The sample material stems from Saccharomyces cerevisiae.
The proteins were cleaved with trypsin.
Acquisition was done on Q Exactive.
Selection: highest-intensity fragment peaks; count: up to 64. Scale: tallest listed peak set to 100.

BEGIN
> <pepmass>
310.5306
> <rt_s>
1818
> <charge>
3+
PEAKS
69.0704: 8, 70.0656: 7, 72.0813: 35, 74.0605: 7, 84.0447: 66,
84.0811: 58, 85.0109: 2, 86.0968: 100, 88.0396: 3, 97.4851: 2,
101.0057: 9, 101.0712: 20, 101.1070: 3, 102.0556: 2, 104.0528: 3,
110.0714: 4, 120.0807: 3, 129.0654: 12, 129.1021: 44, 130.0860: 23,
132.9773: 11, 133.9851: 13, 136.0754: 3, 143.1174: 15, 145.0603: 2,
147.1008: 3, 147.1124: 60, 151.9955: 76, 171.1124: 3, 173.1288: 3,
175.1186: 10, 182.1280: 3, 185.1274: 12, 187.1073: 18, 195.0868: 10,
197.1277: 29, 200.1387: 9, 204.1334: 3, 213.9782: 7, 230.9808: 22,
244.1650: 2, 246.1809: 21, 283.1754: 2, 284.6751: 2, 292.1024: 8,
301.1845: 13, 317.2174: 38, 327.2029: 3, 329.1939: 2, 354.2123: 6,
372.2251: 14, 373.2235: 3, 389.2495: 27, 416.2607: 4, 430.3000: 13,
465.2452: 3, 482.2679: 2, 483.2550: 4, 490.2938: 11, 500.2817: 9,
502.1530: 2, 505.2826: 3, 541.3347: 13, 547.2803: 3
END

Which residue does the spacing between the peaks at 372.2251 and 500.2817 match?
Observed difference: 128.0566. Matching residue: glutamine (Q). Residue mass: 128.0586.

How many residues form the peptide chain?
A total of 9 residues.

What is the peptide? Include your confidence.
KATAQIAVK
Estimated confidence: 99%

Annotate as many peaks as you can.
72.0813 imm V, 74.0605 y_1 2+, 84.0447 imm Q-NH3, 84.0811 imm K-NH3, 86.0968 imm L/I, 101.0712 imm Q, 101.1070 a_1, 129.1021 y_1-H2O, 130.0860 y_1-NH3, 143.1174 int(AV-CO), 147.1124 y_1, 171.1124 int(AV), 182.1280 b_2-H2O, 185.1274 int(IA), 200.1387 b_2, 246.1809 y_2, 283.1754 b_3-H2O, 301.1845 b_3, 317.2174 y_3, 354.2123 b_4-H2O, 372.2251 b_4, 430.3000 y_4, 482.2679 b_5-H2O, 483.2550 b_5-NH3, 500.2817 b_5, 541.3347 y_5-NH3

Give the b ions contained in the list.
b2, b3, b4 and b5.

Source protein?
Heat shock protein STI1 (STI1, P15705), residues 470 to 478.

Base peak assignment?
m/z 86.0968 = imm L/I; the immonium ion of leucine or isoleucine.

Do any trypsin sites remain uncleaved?
1 left uncut: after K1.